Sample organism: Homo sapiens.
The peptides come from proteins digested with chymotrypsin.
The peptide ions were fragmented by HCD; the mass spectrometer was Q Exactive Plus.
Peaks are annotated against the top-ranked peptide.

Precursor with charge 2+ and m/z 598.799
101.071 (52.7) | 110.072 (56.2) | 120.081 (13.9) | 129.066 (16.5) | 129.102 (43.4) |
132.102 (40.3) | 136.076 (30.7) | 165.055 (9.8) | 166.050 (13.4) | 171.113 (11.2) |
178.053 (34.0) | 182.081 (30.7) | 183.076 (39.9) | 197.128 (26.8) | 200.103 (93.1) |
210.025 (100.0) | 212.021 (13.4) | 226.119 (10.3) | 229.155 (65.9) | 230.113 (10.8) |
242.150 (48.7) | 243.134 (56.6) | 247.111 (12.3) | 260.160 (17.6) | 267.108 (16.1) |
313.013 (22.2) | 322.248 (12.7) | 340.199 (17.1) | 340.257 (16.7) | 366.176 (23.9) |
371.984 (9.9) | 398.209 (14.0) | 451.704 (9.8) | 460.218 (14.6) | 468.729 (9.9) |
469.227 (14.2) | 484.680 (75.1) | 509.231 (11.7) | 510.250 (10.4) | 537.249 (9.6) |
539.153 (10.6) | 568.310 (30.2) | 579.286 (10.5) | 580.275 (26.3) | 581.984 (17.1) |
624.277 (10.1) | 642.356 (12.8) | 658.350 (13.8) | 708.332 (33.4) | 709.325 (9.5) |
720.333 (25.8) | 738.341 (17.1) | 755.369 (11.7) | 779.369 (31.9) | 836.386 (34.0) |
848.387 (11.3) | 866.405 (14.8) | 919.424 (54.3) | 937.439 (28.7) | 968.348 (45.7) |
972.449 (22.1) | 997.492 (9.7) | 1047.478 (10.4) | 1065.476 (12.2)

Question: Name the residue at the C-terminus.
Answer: That is leucine or isoleucine (L/I).

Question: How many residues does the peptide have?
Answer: It has 11 residues.

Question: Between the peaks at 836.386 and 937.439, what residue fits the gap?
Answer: Gap 101.053: threonine (T), residue mass 101.048.

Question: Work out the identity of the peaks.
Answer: 132.10 -> y1 +L; 260.16 -> y2 +Q; 755.37 -> y7; 997.49 -> y9 +LE; 200.10 -> b2 +AQ; 579.29 -> b5 +LEH; 708.33 -> b6 +E; 779.37 -> b7 +A; 836.39 -> b8 +G; 937.44 -> b9 +T; 469.23 -> b9 2+; 242.15 -> y2-H2O; 243.13 -> y2-NH3; 738.34 -> y7-NH3; 866.41 -> y8-H2O; 183.08 -> b2-NH3; 919.42 -> b9-H2O; 460.22 -> b9-H2O 2+; 1047.48 -> b10-H2O; 230.11 -> int(AGT); 101.07 -> Imm-Q; 110.07 -> Imm-H

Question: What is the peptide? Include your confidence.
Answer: AQLEHEAGTQL, probability 99%

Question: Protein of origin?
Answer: Peroxisomal sarcosine oxidase (PIPOX, Q9P0Z9), residues 76 to 86.

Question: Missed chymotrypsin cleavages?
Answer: 1 found, after L3.

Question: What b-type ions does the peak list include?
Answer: b2, b5, b6, b7, b8 and b9.

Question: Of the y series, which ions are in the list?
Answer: y1, y2, y7 and y9.